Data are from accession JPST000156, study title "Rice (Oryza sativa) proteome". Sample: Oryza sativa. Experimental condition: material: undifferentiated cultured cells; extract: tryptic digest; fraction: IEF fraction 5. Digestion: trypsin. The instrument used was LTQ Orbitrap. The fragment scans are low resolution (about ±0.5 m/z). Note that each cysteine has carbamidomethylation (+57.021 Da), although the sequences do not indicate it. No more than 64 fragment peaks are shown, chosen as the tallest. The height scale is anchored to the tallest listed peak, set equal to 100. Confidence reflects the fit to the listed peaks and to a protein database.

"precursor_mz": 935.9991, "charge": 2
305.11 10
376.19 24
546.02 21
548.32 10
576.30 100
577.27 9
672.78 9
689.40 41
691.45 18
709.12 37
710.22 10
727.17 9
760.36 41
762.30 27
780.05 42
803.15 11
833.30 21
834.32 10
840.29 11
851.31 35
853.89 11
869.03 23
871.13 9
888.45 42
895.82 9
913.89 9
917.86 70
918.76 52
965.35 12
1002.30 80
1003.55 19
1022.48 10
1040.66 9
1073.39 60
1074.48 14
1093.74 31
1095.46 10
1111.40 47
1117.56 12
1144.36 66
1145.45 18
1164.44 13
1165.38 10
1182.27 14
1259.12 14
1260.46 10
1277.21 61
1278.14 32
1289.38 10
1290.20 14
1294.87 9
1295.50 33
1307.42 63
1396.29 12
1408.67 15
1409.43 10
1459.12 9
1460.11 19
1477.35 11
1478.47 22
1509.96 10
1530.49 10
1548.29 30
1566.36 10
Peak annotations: 305.11 [y3], 376.19 [y4], 546.02 [b5-H2O], 576.30 [y6], 577.27 [y6 isotope], 689.40 [y7], 709.12 [b6-H2O], 710.22 [b6-H2O isotope], 727.17 [b6], 760.36 [y8], 851.31 [b8-H2O], 888.45 [y10], 965.35 [b9-H2O], 1002.30 [y11], 1022.48 [b10-H2O], 1073.39 [y12], 1074.48 [y12 isotope], 1111.40 [b11], 1144.36 [y13], 1145.45 [y13 isotope], 1164.44 [b12-H2O], 1182.27 [b12], 1295.50 [b13], 1307.42 [y14], 1408.67 [y15], 1478.47 [b15-NH3]
Match: FTLTTYAANGAAITVAGTK, probability 90%
Elemental formula: C84H135N21O27 | Error: +0.0 ppm | Share of listed intensity explained: 55% | Cleavages seen: 11 of 18 | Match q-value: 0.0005 | Protein: Mitochondrial outer membrane protein porin 2 (VDAC2, Q6L5I5) | Protein positions: 34-52 | Measured neutral mass: 1869.984 Da | Order not shown by the fragments: F1-T4, G10-A11, T14-V15, G17-K19